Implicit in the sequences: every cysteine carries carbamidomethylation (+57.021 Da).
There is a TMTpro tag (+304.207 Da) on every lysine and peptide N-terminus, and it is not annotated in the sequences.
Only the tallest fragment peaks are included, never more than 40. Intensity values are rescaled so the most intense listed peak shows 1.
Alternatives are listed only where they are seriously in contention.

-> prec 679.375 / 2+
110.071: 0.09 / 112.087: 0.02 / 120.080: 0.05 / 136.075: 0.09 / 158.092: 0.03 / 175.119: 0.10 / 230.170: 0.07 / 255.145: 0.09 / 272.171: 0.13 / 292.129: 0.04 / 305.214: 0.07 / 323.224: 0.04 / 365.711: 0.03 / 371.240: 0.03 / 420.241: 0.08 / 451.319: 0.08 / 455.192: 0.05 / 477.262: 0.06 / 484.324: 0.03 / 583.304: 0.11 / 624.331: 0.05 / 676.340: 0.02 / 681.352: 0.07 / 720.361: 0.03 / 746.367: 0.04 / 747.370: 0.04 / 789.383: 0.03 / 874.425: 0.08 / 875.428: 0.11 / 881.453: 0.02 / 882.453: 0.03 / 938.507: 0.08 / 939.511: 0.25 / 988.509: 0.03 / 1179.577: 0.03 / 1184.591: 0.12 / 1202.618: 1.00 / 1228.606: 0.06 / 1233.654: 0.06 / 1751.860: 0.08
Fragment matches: 175.119 -> y1 +R, 272.171 -> y2 +P, 371.240 -> y3 +V, 484.324 -> y4 +I, 938.507 -> y7 +YYQ, 420.241 -> b1 +D, 583.304 -> b2 +Y, 746.367 -> b3 +Y, 874.425 -> b4 +Q, 158.092 -> y1-NH3, 255.145 -> y2-NH3, 455.192 -> YYQ internal, 112.087 -> Imm-R-NH3, 136.075 -> Imm-Y, 305.214 -> tag ion
Candidate peptides:
#1 DYYQIVPR (confidence 99%)
Elemental formula: C57[13C]7H97N13[15N]2O17; Measured neutral mass: 1356.735 Da; Order not fixed by the main ion series: none

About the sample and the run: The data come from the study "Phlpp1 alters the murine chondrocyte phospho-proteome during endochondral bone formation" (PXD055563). The analysed material came from Mus musculus. Recorded for this sample: material: chondrocytes; extract: total protein (unenriched); fraction: 03. The peptides come from proteins digested with trypsin. Recorded on Orbitrap Fusion Lumos.